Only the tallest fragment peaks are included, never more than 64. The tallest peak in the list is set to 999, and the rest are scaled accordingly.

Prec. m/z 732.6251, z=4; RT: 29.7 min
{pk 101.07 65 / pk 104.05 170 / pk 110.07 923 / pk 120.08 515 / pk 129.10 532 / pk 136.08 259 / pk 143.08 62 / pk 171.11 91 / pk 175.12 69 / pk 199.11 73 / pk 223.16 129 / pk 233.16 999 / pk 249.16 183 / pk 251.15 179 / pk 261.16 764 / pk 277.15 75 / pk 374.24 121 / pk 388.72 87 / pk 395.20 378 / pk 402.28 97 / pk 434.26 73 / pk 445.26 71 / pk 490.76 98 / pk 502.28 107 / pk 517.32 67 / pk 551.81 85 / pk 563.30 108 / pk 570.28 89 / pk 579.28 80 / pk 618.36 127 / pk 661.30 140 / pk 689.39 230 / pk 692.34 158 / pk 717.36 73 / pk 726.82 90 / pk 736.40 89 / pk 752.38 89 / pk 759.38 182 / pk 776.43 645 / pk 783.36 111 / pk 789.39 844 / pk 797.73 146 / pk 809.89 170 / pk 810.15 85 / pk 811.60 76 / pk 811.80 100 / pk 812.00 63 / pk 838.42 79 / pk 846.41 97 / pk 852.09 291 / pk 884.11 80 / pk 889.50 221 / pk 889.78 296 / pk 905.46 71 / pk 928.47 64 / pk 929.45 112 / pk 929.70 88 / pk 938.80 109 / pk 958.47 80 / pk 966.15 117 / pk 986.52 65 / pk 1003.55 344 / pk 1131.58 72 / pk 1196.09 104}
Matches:
* IFLYDTTLRDGAQSEDVNLSATDKVR (prob. 99%)
PTMs: none
Monoisotopic mass: 2926.4672 Da
Matched intensity: 52%
Bonds covered: 15 of 25
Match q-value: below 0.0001
Protein: Citramalate synthase (Amuc_2039, B2UP78)
Residues: 5-30
Residues whose order the peaks leave open: T6-Q13, S14-D16, K24-V25
Fragment matches:
y1 175.12
y3 402.28
y4 517.32
y5 618.36
y6 689.39
y7 776.43
y7^2 388.72
y8 889.50
y8^2 445.26
y9 1003.55
y9^2 502.28
y10^2 551.81
y13^2 717.36
y21^3 759.38
y22^2 1196.09
y22^3 797.73
y23^3 852.09
y24^3 889.78
y25^3 938.80
b2 261.16
b3 374.24
y9-17 986.52
a2 233.16
internal LY-28 249.16
internal LY 277.15
imm Q 101.07
imm F 120.08
imm Y 136.08

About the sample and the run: The sample analysed here came from Akkermansia muciniphila ATCC BAA-835. Sample conditions: strain: MucT (ATCC BAA-835); material: cells; medium: basal medium; treatment: vehicle control; time: 21 h. Digestion protease: trypsin. Data were collected with HCD fragmentation on Orbitrap Exploris 480.